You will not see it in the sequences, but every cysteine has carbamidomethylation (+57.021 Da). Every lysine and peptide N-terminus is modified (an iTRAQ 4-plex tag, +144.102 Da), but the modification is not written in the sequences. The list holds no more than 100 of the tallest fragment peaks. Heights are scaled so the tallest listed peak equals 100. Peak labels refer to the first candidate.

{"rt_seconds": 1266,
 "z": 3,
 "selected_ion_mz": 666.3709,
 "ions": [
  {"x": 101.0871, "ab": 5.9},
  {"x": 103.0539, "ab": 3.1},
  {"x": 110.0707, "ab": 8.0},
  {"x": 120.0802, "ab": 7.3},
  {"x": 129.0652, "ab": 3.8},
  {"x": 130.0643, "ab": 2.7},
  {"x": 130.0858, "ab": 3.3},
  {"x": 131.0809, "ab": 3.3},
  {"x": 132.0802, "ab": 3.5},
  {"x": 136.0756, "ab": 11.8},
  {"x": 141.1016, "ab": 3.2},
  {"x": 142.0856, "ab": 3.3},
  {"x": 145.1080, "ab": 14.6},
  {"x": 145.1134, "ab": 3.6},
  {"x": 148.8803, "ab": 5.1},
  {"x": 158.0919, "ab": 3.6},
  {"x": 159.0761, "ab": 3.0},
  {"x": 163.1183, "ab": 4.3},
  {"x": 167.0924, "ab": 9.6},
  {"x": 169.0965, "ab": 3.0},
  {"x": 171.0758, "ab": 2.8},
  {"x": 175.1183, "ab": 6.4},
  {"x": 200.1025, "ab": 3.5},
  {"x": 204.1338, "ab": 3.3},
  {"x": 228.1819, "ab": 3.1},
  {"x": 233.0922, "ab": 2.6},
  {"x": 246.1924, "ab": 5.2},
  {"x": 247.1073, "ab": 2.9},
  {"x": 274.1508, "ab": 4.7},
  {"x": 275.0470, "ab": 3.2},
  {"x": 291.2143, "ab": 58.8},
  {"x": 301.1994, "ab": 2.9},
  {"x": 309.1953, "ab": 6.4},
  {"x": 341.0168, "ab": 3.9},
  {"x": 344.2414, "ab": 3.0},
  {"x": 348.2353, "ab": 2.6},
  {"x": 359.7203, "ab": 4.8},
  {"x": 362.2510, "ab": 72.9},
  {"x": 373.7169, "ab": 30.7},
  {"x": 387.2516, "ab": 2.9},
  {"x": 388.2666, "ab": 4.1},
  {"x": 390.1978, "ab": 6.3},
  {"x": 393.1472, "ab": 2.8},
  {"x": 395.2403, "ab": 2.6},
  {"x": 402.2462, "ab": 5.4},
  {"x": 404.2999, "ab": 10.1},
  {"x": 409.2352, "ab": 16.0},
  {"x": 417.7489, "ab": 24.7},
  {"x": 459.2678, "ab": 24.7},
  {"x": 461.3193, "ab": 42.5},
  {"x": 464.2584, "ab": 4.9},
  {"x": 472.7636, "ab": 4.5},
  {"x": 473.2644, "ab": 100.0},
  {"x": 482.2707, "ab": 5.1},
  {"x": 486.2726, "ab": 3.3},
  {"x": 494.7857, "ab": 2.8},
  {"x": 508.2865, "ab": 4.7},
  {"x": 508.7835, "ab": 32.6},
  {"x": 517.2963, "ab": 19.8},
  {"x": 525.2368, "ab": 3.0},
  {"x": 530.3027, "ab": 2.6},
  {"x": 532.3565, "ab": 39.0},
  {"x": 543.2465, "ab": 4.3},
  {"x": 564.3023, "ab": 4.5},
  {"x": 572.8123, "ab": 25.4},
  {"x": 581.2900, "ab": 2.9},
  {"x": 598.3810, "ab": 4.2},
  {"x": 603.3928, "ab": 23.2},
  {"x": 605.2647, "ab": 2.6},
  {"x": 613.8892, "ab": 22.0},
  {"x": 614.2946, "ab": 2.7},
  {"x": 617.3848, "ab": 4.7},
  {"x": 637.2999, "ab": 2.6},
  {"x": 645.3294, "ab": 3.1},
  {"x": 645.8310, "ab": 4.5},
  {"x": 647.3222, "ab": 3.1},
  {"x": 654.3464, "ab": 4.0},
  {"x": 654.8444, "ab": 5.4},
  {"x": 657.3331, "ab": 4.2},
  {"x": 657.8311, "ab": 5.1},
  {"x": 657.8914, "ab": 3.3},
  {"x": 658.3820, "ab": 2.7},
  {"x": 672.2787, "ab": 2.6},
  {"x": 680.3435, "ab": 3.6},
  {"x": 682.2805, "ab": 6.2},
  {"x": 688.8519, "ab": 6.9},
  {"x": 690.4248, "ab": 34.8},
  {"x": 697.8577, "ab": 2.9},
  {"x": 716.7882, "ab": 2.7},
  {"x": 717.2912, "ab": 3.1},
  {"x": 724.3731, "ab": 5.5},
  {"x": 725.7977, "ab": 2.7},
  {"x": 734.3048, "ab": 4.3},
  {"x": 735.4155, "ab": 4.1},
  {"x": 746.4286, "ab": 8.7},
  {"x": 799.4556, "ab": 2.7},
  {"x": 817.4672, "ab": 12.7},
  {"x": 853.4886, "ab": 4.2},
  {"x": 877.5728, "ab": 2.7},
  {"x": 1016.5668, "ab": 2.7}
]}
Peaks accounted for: 291.2143 = y1, 362.2510 = y2, 461.3193 = y3, 532.3565 = y4, 603.3928 = y5, 690.4248 = y6, 853.4886 = y7, 274.1508 = b1, 617.3848 = b3, 309.1953 = b3++, 746.4286 = b4, 373.7169 = b4++, 817.4672 = b5, 409.2352 = b5++, 473.2644 = b6++, 1016.5668 = b7, 508.7835 = b7++, 572.8123 = b8++, 654.3464 = b9++, 697.8577 = b10++, 344.2414 = y2-H2O, 482.2707 = y8-H2O++, 799.4556 = b5-H2O, 464.2584 = b6-H2O++, 564.3023 = b8-NH3++, 645.8310 = b9-NH3++, 688.8519 = b10-H2O++, 724.3731 = b11-H2O++, 131.0809 = internal SA-CO, 159.0761 = internal SA, 200.1025 = internal AQ, 136.0756 = Y immonium, 145.1080 = tag ion, 654.8444 = b9++ isotope
First choice: EKAEAQAQYSAAVAK - 99%
Chemical formula: C79[13C]9H145N22[15N]3O27
Monoisotopic mass: 1996.0955 Da
Error: -2.3 ppm
Share of listed intensity explained: 64%
Backbone bonds with an ion: 13 of 14
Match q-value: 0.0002
Protein: Inter-alpha-trypsin inhibitor heavy chain H4 (ITIH4, Q14624)
Position in protein: 97-111
Species: Homo sapiens
Precursor neutral mass: 1996.091 Da

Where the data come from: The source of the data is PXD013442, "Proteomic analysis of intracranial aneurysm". The biological source of the sample is Homo sapiens. Experimental condition: material: brain vessel tissue; groups in itraq mix: control and three intracranial aneurysm subgroups (pooled). The protease used was trypsin. Acquired on LTQ Orbitrap with HCD.